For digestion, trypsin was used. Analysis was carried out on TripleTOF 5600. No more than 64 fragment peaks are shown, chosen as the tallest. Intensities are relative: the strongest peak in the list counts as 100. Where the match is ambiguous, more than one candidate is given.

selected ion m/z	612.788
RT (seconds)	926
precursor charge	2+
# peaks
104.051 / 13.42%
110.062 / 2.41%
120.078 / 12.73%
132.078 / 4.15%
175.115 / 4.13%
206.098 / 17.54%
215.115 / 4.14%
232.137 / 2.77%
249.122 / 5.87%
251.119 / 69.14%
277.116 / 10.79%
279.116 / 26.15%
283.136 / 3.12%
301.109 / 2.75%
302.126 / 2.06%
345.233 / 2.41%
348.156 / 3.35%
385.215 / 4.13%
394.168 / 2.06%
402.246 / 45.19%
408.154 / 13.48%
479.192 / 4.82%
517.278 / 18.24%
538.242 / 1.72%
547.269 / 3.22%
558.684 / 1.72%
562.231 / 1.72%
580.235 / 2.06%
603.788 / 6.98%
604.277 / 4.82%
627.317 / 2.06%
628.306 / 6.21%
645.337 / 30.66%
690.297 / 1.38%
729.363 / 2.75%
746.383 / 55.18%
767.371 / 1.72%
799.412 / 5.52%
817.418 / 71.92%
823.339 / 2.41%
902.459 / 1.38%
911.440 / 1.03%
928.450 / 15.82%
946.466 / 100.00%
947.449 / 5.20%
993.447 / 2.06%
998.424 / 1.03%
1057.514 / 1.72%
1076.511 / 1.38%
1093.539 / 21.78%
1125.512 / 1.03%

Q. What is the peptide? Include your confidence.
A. MFEATQDGLGR
Posterior probability: 0.99

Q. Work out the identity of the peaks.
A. imm. M = 104.051; imm. F = 120.078; y(1)+ = 175.115; y(2)-NH3+ = 215.115; y(2)+ = 232.137; a(2)+ = 251.119; b(2)+ = 279.116; internal-FEA = 348.156; y(4)-NH3+ = 385.215; y(4)+ = 402.246; b(3)+ = 408.154; b(4)+ = 479.192; y(5)+ = 517.278; y(10)++ = 547.269; b(5)-H2O+ = 562.231; b(5)+ = 580.235; p-H2O++ = 603.788; p-NH3++ = 604.277; y(6)-H2O+ = 627.317; y(6)-NH3+ = 628.306; y(6)+ = 645.337; b(6)-H2O+ = 690.297; y(7)-NH3+ = 729.363; y(7)+ = 746.383; y(8)-H2O+ = 799.412; y(8)+ = 817.418; b(7)+ = 823.339; y(9)-H2O+ = 928.450; y(9)+ = 946.466; b(9)+ = 993.447; y(10)-NH3+ = 1076.511; y(10)+ = 1093.539

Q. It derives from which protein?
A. Serine/threonine-protein kinase TOR (TOR, Q9FR53), residues 255 to 265 (shared; other genes: 2).